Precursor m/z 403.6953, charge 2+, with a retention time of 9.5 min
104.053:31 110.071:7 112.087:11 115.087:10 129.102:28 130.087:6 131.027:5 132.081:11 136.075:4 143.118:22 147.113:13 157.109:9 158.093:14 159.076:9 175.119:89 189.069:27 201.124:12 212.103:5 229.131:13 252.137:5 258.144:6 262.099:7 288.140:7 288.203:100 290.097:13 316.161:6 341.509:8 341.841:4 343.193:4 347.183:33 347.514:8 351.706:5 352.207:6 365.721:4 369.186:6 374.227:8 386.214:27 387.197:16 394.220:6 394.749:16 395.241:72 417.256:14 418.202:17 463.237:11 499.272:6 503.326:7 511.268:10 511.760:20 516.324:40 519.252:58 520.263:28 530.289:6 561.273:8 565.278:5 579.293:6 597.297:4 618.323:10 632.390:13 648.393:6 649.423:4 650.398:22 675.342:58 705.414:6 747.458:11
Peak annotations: 175.119 y1; 519.252 y5; 675.342 y7; 104.053 immonium M; 189.069 b2; 418.202 y4; 158.093 y1-NH3; 112.087 immonium R-NH3; 618.323 y6; 157.109 y1-H2O; 288.140 b3; 258.144 int. GVT
Sequences that fit:
1) MGVTAGDR (prob. 0.99)
PTMs: none; Calculated monoisotopic mass: 805.3752 Da; Precursor mass error: +1.0 ppm; Matched intensity: 32%; Protein: ROK family protein (Amuc_1094, B2UR35); Protein positions: 20-27; Organism: Akkermansia muciniphila; Precursor neutral mass: 805.376 Da; Residues whose order the peaks leave open: A5-D7

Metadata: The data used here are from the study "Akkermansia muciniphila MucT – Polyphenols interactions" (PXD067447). Organism(s): Akkermansia muciniphila ATCC BAA-835. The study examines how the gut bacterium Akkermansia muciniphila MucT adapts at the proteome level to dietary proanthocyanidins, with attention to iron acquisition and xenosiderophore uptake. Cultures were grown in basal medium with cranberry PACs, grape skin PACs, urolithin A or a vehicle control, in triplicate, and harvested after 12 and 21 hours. Sample conditions: strain: MucT (ATCC BAA-835); material: cells; medium: basal medium; treatment: vehicle control; time: 21 h. Proteolysis: trypsin. Precursors were fragmented using HCD; instrument: Orbitrap Exploris 480.